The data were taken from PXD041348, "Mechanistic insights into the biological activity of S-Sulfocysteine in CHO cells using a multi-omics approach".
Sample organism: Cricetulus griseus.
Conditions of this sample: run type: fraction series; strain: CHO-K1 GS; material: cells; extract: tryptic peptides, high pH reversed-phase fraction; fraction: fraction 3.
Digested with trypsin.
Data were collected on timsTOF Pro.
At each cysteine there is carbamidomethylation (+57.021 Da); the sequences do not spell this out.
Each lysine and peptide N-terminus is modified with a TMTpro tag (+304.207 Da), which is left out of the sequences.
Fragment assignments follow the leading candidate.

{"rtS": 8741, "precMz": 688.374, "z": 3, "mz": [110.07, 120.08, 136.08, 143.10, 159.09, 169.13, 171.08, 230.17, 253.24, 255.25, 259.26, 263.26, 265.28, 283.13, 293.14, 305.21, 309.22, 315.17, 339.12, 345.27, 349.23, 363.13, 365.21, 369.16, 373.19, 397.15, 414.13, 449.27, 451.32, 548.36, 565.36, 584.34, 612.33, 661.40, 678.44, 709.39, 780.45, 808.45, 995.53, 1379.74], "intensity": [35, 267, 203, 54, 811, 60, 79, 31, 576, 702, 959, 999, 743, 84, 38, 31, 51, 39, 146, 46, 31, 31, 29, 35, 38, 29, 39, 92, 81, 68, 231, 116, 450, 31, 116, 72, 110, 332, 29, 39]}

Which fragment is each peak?
120.08: imm. F
136.08: imm. Y
159.09: imm. W
305.21: whole tag
449.27: b2
451.32: y1
565.36: y2
584.34: a3
612.33: b3
678.44: y3
709.39: b4
780.45: a5
808.45: b5

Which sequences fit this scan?
1) GSYPVWEDFINK, probability 99%

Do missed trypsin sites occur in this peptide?
The peptide contains none.

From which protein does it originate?
Protein MTSS 1 isoform X8 (Mtss1, A0A9J7K083), residues 25 to 36.